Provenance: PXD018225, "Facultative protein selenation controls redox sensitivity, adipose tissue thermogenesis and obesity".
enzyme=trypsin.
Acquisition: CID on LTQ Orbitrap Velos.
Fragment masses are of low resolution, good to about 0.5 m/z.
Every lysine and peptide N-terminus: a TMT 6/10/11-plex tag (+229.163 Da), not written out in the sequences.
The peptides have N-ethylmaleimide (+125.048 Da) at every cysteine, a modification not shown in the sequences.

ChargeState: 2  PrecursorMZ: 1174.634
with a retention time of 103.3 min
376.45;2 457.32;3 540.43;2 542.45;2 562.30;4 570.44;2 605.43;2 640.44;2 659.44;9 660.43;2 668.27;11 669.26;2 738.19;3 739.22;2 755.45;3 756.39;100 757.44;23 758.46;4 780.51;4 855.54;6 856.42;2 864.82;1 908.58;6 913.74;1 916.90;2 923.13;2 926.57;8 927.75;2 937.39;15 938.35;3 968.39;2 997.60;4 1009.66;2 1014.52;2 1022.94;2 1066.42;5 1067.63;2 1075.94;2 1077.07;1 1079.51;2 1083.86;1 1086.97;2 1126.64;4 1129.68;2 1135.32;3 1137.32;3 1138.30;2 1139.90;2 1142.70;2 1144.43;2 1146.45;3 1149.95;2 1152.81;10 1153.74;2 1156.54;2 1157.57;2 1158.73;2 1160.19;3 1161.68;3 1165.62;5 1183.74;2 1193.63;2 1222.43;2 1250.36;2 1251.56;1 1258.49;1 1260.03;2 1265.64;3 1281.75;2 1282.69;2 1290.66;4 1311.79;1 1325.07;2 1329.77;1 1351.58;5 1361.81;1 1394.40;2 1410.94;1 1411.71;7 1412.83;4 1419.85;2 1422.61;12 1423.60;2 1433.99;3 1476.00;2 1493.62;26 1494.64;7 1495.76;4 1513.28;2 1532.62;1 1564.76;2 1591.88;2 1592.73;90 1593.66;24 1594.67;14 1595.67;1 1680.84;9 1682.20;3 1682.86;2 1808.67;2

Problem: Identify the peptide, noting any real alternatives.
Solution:
1. YFQPGDEVWAAVPPWK (prob. 0.99)

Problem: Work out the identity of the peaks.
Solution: y4 (756.39), b12 (1592.73), b11 (1493.62), b12 13C (1593.66), y4 13C (757.44), b6 (937.39), b10 (1422.61), b3 (668.27), y3 (659.44), y13 (1680.84), y6 (926.57), y10 (1411.71), b11 13C (1494.64), y5 (855.54), y6-H2O (908.58), b9 (1351.58), b7 (1066.42), y7 (997.60), y10 13C (1412.83), y2 (562.30), y9-NH3 (1265.64), b6 13C (938.35), a12 (1564.76), y8 (1183.74), y9 (1282.69), b10 13C (1423.60), b3 13C (669.26), y5 13C (856.42), y6 13C (927.75), y3 13C (660.43)

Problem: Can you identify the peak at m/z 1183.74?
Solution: m/z 1183.74 is identified as y8, representing the last 8 residues (WAAVPPWK), charge 1+.